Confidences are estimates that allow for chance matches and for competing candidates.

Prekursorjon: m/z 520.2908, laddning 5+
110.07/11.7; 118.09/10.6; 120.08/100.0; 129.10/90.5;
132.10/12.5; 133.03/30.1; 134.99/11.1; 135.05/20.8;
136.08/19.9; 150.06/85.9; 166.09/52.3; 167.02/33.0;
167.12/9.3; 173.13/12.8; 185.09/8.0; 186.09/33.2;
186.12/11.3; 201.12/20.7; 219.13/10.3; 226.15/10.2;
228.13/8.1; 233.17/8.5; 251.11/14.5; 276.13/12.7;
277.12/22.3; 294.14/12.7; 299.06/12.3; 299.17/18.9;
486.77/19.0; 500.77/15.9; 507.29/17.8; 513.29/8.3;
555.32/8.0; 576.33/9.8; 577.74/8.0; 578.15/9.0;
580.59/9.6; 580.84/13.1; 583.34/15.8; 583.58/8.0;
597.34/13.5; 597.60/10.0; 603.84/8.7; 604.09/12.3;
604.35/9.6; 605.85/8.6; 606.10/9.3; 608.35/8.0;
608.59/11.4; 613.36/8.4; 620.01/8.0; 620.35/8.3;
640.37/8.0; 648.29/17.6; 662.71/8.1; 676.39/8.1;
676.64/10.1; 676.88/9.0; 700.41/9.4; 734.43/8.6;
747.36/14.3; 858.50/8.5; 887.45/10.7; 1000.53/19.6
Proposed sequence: SGDKKLEEIPKYKDLLKLFTTM
Match confidence: 0.90
Next best: -
Molecular formula: C119H197N27O35S
Share of listed intensity explained: 28%
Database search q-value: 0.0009
Neutral mass: 2596.418 Da
Peaks accounted for:
120.08: imm. F
150.06: y1
136.08: imm. Y
1000.53: b9
500.77: b9++
251.11: y2
887.45: b8
604.35: b11-H2O++
700.41: b18+++
662.71: b17+++
620.01: b16+++

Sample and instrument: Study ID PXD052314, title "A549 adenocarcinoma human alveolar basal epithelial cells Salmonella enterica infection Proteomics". The study covers Escherichia coli and Homo sapiens. Sample details: strain: A549; material: cells. There was no protease digestion in this experiment. Instrument used: Orbitrap Exploris 480. Fragmentation used: HCD.